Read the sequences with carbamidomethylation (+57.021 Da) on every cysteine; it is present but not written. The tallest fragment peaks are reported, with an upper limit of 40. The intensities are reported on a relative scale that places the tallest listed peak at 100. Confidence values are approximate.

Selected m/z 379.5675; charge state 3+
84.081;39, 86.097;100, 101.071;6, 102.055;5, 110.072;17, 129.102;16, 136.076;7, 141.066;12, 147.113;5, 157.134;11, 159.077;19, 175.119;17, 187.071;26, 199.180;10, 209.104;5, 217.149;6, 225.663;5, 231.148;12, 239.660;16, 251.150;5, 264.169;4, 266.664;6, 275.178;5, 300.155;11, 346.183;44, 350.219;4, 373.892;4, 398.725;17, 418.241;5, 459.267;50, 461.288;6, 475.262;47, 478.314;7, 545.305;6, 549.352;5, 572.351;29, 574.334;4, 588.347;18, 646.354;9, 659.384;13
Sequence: KVIHALGGSVR 0.99
Modified residues: none; Chemical formula: C50H89N17O13; Error: -1.7 ppm; Intensity explained: 55%; Bond coverage: 6 of 10; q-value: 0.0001; Source protein: UDP-glucose 6-dehydrogenase (EHO51_14320, A0A3G8MAG2); Protein positions: 302-312; Observed mass: 1135.681 Da; Order not fixed by the main ion series: K1-I3, G8-V10
Labelled peaks: imm. K-NH3 = 84.081 | imm. L/I = 86.097 | imm. H = 110.072 | y(1) = 175.119 | int HA = 209.104 | b(4)-NH3++ = 231.148 | b(4)++ = 239.660 | int IH = 251.150 | b(5)-NH3++ = 266.664 | b(5)++ = 275.178 | int VIH = 350.219 | parent-NH3+++ = 373.892 | y(8)++ = 398.725 | y(4) = 418.241 | b(4)-NH3 = 461.288 | y(5) = 475.262 | b(4) = 478.314 | b(5) = 549.352 | y(6) = 588.347 | y(7) = 659.384

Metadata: Sampled organism(s): Methylocystis hydrogenophila. The study tests whether the type IIa methanotroph Methylocystis sp. strain SC2 can use hydrogen together with methane to raise biomass and protein yield. Cultures were grown at different CH4/O2 ratios with or without added H2, and their proteomes were compared by label-free proteomics. Experimental condition: strain: SC2; material: cells. Protease used: trypsin. Acquired on Q Exactive.